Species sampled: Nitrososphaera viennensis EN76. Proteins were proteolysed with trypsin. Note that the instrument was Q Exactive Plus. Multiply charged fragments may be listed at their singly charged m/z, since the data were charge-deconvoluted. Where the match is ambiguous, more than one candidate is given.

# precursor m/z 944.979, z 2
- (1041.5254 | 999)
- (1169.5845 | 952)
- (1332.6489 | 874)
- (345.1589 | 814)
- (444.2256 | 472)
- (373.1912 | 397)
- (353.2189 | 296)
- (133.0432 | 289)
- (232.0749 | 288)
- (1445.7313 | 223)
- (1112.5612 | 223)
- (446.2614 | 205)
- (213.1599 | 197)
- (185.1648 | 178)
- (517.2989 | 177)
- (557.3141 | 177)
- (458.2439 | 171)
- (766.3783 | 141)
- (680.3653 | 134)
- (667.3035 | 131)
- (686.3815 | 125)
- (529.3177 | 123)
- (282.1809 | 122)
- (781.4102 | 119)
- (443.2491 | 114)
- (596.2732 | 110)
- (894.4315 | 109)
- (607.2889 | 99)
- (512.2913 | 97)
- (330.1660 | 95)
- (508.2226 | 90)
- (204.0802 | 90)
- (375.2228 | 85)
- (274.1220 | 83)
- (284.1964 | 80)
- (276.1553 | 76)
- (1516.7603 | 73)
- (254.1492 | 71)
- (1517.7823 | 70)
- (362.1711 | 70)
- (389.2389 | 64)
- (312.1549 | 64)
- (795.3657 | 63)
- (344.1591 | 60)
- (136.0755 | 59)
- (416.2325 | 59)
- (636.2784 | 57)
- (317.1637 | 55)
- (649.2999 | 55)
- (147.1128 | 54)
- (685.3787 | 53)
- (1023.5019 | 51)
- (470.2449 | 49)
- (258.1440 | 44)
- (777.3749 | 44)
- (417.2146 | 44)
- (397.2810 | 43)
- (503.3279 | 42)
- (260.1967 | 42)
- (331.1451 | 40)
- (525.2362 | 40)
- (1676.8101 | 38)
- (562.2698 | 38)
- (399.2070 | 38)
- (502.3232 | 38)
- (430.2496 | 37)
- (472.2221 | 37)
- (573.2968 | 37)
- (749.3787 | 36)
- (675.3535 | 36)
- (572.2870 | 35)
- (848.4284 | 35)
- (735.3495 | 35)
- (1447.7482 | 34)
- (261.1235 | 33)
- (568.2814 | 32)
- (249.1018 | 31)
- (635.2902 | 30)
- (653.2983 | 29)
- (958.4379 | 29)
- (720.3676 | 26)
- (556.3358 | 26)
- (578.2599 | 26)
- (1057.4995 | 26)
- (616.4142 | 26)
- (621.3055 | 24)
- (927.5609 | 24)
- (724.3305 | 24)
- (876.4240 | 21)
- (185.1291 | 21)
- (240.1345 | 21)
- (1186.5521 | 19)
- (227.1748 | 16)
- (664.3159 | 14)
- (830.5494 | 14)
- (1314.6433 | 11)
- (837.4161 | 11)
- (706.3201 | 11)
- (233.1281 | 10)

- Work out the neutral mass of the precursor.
  The expression (m/z − 1.00728) × 2 evaluates to 1887.943 Da.

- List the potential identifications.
  VLC(cam)ALYGAPYTYAAVEK
Confidence: 0.99
Could also be: n/a

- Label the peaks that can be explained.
  133.04  C(cam) immonium
136.08  Y immonium
147.11  y1
185.13  internal AL
185.16  a2
204.08  internal C(cam)A-CO
213.16  b2
232.07  internal C(cam)A
233.13  internal PY-CO
258.14  y2-H2O
261.12  internal PY
274.12  internal LC(cam)
276.16  y2
344.16  internal PYT-H2O
345.16  internal LC(cam)A
362.17  internal PYT
373.19  b3
375.22  y3
416.23  a4
444.23  b4
446.26  y4
458.24  internal LC(cam)AL
508.22  internal C(cam)ALY
517.30  y5
525.24  internal PYTY
529.32  a5
557.31  b5
596.27  internal PYTYA
680.37  y6
781.41  y7
848.43  b8
1041.53  y9
1112.56  y10
1169.58  y11
1314.64  y12-H2O
1332.65  y12
1445.73  y13
1516.76  y14
1676.81  y15

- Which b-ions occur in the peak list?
  b2, b3, b4, b5 and b8.

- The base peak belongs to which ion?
  At m/z 1041.5254: y9, corresponding to the last 9 residues (PYTYAAVEK), charge 1+.